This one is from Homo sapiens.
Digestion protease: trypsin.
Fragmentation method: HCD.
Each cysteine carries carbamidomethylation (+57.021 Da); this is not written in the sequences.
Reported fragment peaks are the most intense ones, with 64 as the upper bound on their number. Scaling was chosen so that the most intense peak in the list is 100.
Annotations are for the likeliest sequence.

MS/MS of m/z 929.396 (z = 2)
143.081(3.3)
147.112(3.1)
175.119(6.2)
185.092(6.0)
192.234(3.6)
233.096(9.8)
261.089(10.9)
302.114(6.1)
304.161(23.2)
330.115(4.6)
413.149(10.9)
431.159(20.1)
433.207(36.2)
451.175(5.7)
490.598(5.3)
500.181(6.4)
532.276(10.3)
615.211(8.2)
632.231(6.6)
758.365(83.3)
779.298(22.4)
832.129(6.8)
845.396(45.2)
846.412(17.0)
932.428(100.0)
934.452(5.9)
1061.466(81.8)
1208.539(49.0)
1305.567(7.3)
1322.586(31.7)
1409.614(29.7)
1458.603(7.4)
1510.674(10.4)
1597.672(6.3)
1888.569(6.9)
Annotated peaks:
y1 +R 175.12
y2 +E 304.16
y3 +E 433.21
y4 +V 532.28
y6 +PE 758.37
y7 +S 845.40
y8 +S 932.43
y9 +E 1061.47
y10 +F 1208.54
y11 +N 1322.59
y12 +S 1409.61
y13 +T 1510.67
y14 +S 1597.67
b2 +EM 261.09
y11-17 1305.57
b3-18 330.12
b4-18 431.16
b6-18 632.23
b7-18 779.30
a2 233.10
int SP 185.09
Top hit: EMSTSNFESSPEVEER (confident)
Theoretical neutral mass: 1856.7734 Da
Cleavages seen: 13 of 15
From protein: Serine/arginine repetitive matrix protein 2 (SRRM2, Q9UQ35)
Protein positions: 1262-1277
Stretches of unproven order: E1-M2, P11-E12